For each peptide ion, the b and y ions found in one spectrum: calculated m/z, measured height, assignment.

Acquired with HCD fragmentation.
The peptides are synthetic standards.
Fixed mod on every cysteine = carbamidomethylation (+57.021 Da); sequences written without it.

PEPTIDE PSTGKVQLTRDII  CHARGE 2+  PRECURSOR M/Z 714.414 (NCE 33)
moz 1330.769 | rel_int 1500 | annotation y12
moz 1243.737 | rel_int 1800 | annotation y11
moz 1142.689 | rel_int 3401 | annotation y10
moz 1085.668 | rel_int 1200 | annotation y9
moz 957.573 | rel_int 9999 | annotation y8
moz 858.504 | rel_int 8500 | annotation y7
moz 811.467 | rel_int 600 | annotation b8
moz 730.446 | rel_int 3200 | annotation y6
moz 698.383 | rel_int 800 | annotation b7
moz 665.888 | rel_int 3601 | annotation y12 2+
moz 648.867 | rel_int 4299 | annotation b12 2+
moz 622.372 | rel_int 2300 | annotation y11 2+
moz 617.362 | rel_int 3501 | annotation y5
moz 592.325 | rel_int 6498 | annotation b11 2+
moz 571.848 | rel_int 800 | annotation y10 2+
moz 570.325 | rel_int 2500 | annotation b6
moz 543.338 | rel_int 1700 | annotation y9 2+
moz 534.812 | rel_int 600 | annotation b10 2+
moz 516.314 | rel_int 1300 | annotation y4
moz 471.256 | rel_int 4399 | annotation b5
moz 343.161 | rel_int 1100 | annotation b4
moz 185.092 | rel_int 2600 | annotation b2
moz 132.102 | rel_int 500 | annotation y1

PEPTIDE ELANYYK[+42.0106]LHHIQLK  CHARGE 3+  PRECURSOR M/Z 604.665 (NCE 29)
moz 1221.710 | rel_int 500 | annotation y9
moz 1058.647 | rel_int 700 | annotation y8
moz 888.541 | rel_int 1600 | annotation y7
moz 841.972 | rel_int 400 | annotation y13 2+
moz 785.430 | rel_int 9999 | annotation y12 2+
moz 775.457 | rel_int 1899 | annotation y6
moz 749.912 | rel_int 6000 | annotation y11 2+
moz 712.870 | rel_int 300 | annotation b11 2+
moz 692.890 | rel_int 7299 | annotation y10 2+
moz 656.328 | rel_int 300 | annotation b10 2+
moz 638.398 | rel_int 1500 | annotation y5
moz 611.359 | rel_int 7402 | annotation y9 2+
moz 529.827 | rel_int 3100 | annotation y8 2+
moz 501.340 | rel_int 1000 | annotation y4
moz 462.727 | rel_int 200 | annotation b7 2+
moz 444.774 | rel_int 900 | annotation y7 2+
moz 388.255 | rel_int 700 | annotation y3
moz 314.171 | rel_int 300 | annotation b3
moz 260.197 | rel_int 1000 | annotation y2
moz 243.134 | rel_int 1400 | annotation b2
moz 147.113 | rel_int 700 | annotation y1

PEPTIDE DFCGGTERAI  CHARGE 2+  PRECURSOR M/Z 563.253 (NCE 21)
moz 994.405 | rel_int 500 | annotation b9
moz 923.368 | rel_int 400 | annotation b8
moz 863.404 | rel_int 3798 | annotation y8
moz 703.373 | rel_int 7001 | annotation y7
moz 646.352 | rel_int 1500 | annotation y6
moz 638.224 | rel_int 200 | annotation b6
moz 589.330 | rel_int 700 | annotation y5
moz 537.176 | rel_int 300 | annotation b5
moz 505.740 | rel_int 600 | annotation y9 2+
moz 497.706 | rel_int 1300 | annotation b9 2+
moz 488.283 | rel_int 600 | annotation y4
moz 480.155 | rel_int 400 | annotation b4
moz 462.187 | rel_int 500 | annotation b8 2+
moz 432.206 | rel_int 9999 | annotation y8 2+
moz 423.133 | rel_int 3000 | annotation b3
moz 359.240 | rel_int 400 | annotation y3
moz 263.103 | rel_int 1800 | annotation b2
moz 203.139 | rel_int 400 | annotation y2
moz 132.102 | rel_int 300 | annotation y1

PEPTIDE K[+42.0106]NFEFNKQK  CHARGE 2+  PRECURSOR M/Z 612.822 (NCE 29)
moz 1078.532 | rel_int 1700 | annotation b8
moz 1054.532 | rel_int 4799 | annotation y8
moz 950.473 | rel_int 800 | annotation b7
moz 940.489 | rel_int 9999 | annotation y7
moz 822.378 | rel_int 600 | annotation b6
moz 793.420 | rel_int 4099 | annotation y6
moz 708.335 | rel_int 800 | annotation b5
moz 664.378 | rel_int 4499 | annotation y5
moz 561.267 | rel_int 1700 | annotation b4
moz 539.769 | rel_int 400 | annotation b8 2+
moz 527.769 | rel_int 1400 | annotation y8 2+
moz 517.309 | rel_int 2400 | annotation y4
moz 475.740 | rel_int 100 | annotation b7 2+
moz 470.748 | rel_int 800 | annotation y7 2+
moz 432.224 | rel_int 3300 | annotation b3
moz 403.266 | rel_int 1600 | annotation y3
moz 285.156 | rel_int 9701 | annotation b2
moz 275.171 | rel_int 2199 | annotation y2
moz 147.113 | rel_int 2500 | annotation y1

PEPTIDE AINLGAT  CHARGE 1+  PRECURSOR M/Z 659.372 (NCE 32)
moz 540.314 | rel_int 600 | annotation b6
moz 475.251 | rel_int 200 | annotation y5
moz 469.277 | rel_int 700 | annotation b5
moz 412.255 | rel_int 700 | annotation b4
moz 361.208 | rel_int 500 | annotation y4
moz 299.171 | rel_int 9999 | annotation b3
moz 248.124 | rel_int 100 | annotation y3
moz 191.103 | rel_int 300 | annotation y2
moz 185.128 | rel_int 2199 | annotation b2
moz 120.066 | rel_int 200 | annotation y1

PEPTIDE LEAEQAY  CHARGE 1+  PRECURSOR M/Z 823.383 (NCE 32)
moz 642.309 | rel_int 1700 | annotation b6
moz 571.272 | rel_int 1200 | annotation b5
moz 443.214 | rel_int 3401 | annotation b4
moz 381.177 | rel_int 1500 | annotation y3
moz 314.171 | rel_int 6899 | annotation b3
moz 253.118 | rel_int 1100 | annotation y2
moz 243.134 | rel_int 9999 | annotation b2
moz 182.081 | rel_int 4299 | annotation y1

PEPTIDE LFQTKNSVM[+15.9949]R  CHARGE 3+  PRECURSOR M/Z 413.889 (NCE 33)
moz 851.440 | rel_int 4919 | annotation y7
moz 750.393 | rel_int 3650 | annotation y6
moz 622.298 | rel_int 9999 | annotation y5
moz 563.787 | rel_int 3491 | annotation y9 2+
moz 508.255 | rel_int 5556 | annotation y4
moz 490.253 | rel_int 1745 | annotation y8 2+
moz 426.224 | rel_int 3015 | annotation y7 2+
moz 421.223 | rel_int 1587 | annotation y3
moz 389.218 | rel_int 476 | annotation b3
moz 375.700 | rel_int 1745 | annotation y6 2+
moz 322.154 | rel_int 2697 | annotation y2
moz 261.160 | rel_int 2063 | annotation b2
moz 175.119 | rel_int 6664 | annotation y1

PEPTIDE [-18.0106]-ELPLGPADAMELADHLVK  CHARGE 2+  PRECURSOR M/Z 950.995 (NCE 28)
moz 1754.878 | rel_int 200 | annotation b17
moz 1655.810 | rel_int 100 | annotation b16
moz 1579.815 | rel_int 200 | annotation y15
moz 1466.731 | rel_int 1000 | annotation y14
moz 1409.709 | rel_int 1600 | annotation y13
moz 1312.657 | rel_int 300 | annotation y12
moz 1241.620 | rel_int 1000 | annotation y11
moz 1126.593 | rel_int 1300 | annotation y10
moz 1055.555 | rel_int 1000 | annotation y9
moz 977.476 | rel_int 100 | annotation b10
moz 924.515 | rel_int 900 | annotation y8
moz 846.436 | rel_int 500 | annotation b9
moz 838.937 | rel_int 9999 | annotation y16 2+
moz 795.472 | rel_int 600 | annotation y7
moz 790.411 | rel_int 200 | annotation y15 2+
moz 775.398 | rel_int 300 | annotation b8
moz 733.869 | rel_int 4599 | annotation y14 2+
moz 705.358 | rel_int 3300 | annotation y13 2+
moz 682.388 | rel_int 800 | annotation y6
moz 660.372 | rel_int 200 | annotation b7
moz 621.313 | rel_int 100 | annotation y11 2+
moz 611.351 | rel_int 500 | annotation y5
moz 589.334 | rel_int 200 | annotation b6
moz 496.324 | rel_int 700 | annotation y4
moz 492.282 | rel_int 1600 | annotation b5
moz 435.260 | rel_int 1000 | annotation b4
moz 359.265 | rel_int 300 | annotation y3
moz 322.176 | rel_int 1600 | annotation b3
moz 246.181 | rel_int 400 | annotation y2
moz 147.113 | rel_int 500 | annotation y1

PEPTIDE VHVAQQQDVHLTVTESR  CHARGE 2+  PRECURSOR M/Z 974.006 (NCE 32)
moz 1710.877 | rel_int 1500 | annotation y15
moz 1611.808 | rel_int 3899 | annotation y14
moz 1540.771 | rel_int 1800 | annotation y13
moz 1455.770 | rel_int 400 | annotation b13
moz 1412.713 | rel_int 2700 | annotation y12
moz 1356.702 | rel_int 500 | annotation b12
moz 1284.654 | rel_int 2199 | annotation y11
moz 1255.654 | rel_int 600 | annotation b11
moz 1156.596 | rel_int 1899 | annotation y10
moz 1142.570 | rel_int 900 | annotation b10
moz 1041.569 | rel_int 3200 | annotation y9
moz 1005.511 | rel_int 1200 | annotation b9
moz 942.500 | rel_int 3601 | annotation y8
moz 924.472 | rel_int 3000 | annotation y16 2+
moz 906.443 | rel_int 1899 | annotation b8
moz 855.942 | rel_int 3300 | annotation y15 2+
moz 806.408 | rel_int 2500 | annotation y14 2+
moz 805.441 | rel_int 1999 | annotation y7
moz 791.416 | rel_int 800 | annotation b7
moz 770.889 | rel_int 500 | annotation y13 2+
moz 692.357 | rel_int 3200 | annotation y6
moz 663.357 | rel_int 1300 | annotation b6
moz 591.310 | rel_int 1300 | annotation y5
moz 535.299 | rel_int 1300 | annotation b5
moz 492.241 | rel_int 2400 | annotation y4
moz 407.240 | rel_int 2199 | annotation b4
moz 391.194 | rel_int 700 | annotation y3
moz 336.203 | rel_int 7797 | annotation b3
moz 262.151 | rel_int 2099 | annotation y2
moz 237.135 | rel_int 9999 | annotation b2
moz 175.119 | rel_int 700 | annotation y1

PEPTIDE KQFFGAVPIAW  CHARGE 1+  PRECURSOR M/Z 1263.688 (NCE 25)
moz 1059.599 | rel_int 2400 | annotation b10
moz 1007.535 | rel_int 100 | annotation y9
moz 988.561 | rel_int 1500 | annotation b9
moz 875.477 | rel_int 200 | annotation b8
moz 860.466 | rel_int 200 | annotation y8
moz 778.425 | rel_int 9999 | annotation b7
moz 679.356 | rel_int 800 | annotation b6
moz 608.319 | rel_int 100 | annotation b5
moz 585.340 | rel_int 300 | annotation y5
moz 551.298 | rel_int 200 | annotation b4
moz 486.271 | rel_int 700 | annotation y4
moz 404.229 | rel_int 200 | annotation b3
moz 276.134 | rel_int 100 | annotation y2

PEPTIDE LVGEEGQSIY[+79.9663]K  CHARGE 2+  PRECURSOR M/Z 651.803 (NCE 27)
moz 1189.514 | rel_int 600 | annotation y10
moz 1090.445 | rel_int 9999 | annotation y9
moz 1033.424 | rel_int 400 | annotation y8
moz 904.381 | rel_int 1700 | annotation y7
moz 800.378 | rel_int 100 | annotation b8
moz 775.339 | rel_int 2099 | annotation y6
moz 718.317 | rel_int 100 | annotation y5
moz 713.346 | rel_int 100 | annotation b7
moz 595.260 | rel_int 1500 | annotation y10 2+
moz 590.259 | rel_int 1300 | annotation y4
moz 545.726 | rel_int 1000 | annotation y9 2+
moz 528.266 | rel_int 200 | annotation b5
moz 517.216 | rel_int 100 | annotation y8 2+
moz 503.227 | rel_int 400 | annotation y3
moz 452.694 | rel_int 200 | annotation y7 2+
moz 399.224 | rel_int 500 | annotation b4
moz 390.142 | rel_int 1200 | annotation y2
moz 270.181 | rel_int 500 | annotation b3
moz 213.160 | rel_int 3100 | annotation b2
moz 147.113 | rel_int 200 | annotation y1

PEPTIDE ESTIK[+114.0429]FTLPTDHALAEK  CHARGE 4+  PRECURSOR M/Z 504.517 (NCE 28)
moz 981.500 | rel_int 900 | annotation y9
moz 921.468 | rel_int 200 | annotation b7
moz 884.447 | rel_int 500 | annotation y8
moz 792.923 | rel_int 100 | annotation y13 2+
moz 783.400 | rel_int 400 | annotation y7
moz 673.352 | rel_int 100 | annotation b5
moz 671.854 | rel_int 600 | annotation y12 2+
moz 668.373 | rel_int 300 | annotation y6
moz 600.328 | rel_int 200 | annotation y15 3+
moz 598.320 | rel_int 700 | annotation y11 2+
moz 566.646 | rel_int 100 | annotation y14 3+
moz 547.796 | rel_int 1500 | annotation y10 2+
moz 531.314 | rel_int 300 | annotation y5
moz 528.951 | rel_int 600 | annotation y13 3+
moz 491.254 | rel_int 9999 | annotation y9 2+
moz 460.277 | rel_int 200 | annotation y4
moz 442.727 | rel_int 500 | annotation y8 2+
moz 392.203 | rel_int 100 | annotation y7 2+
moz 347.193 | rel_int 200 | annotation y3
moz 334.690 | rel_int 100 | annotation y6 2+
moz 327.838 | rel_int 700 | annotation y9 3+
moz 318.130 | rel_int 100 | annotation b3
moz 276.155 | rel_int 200 | annotation y2
moz 217.082 | rel_int 100 | annotation b2
moz 147.113 | rel_int 600 | annotation y1